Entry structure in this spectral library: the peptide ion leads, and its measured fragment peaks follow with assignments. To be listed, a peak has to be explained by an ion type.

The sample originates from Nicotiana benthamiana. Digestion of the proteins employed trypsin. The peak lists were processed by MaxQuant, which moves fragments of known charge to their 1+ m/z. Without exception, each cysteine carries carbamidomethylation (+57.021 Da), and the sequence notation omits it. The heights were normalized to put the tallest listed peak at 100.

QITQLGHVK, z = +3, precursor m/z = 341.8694
101.071=20.3% (a(1))
110.072=33.5% (immonium H)
129.102=78.6% (y(1)-18)
130.086=41.3% (y(1)-17)
147.113=58.5% (y(1))
192.124=9.9% (y(3)^2)
214.155=17.5% (a(2))
220.634=9.1% (y(4)^2)
224.139=21.0% (b(2)-18)
225.123=16.3% (b(2)-17)
246.181=30.2% (y(2))
294.156=33.5% (GHV internal)
308.171=22.2% (LGH internal)
325.187=23.5% (b(3)-18)
326.171=14.1% (b(3)-17)
383.240=23.2% (y(3))
407.240=16.8% (LGHV internal)
440.262=100.0% (y(4))
453.246=34.0% (b(4)-18)
553.346=94.4% (y(5))
664.378=36.9% (y(6)-17)
782.452=8.7% (y(7))
Match probability: 0.99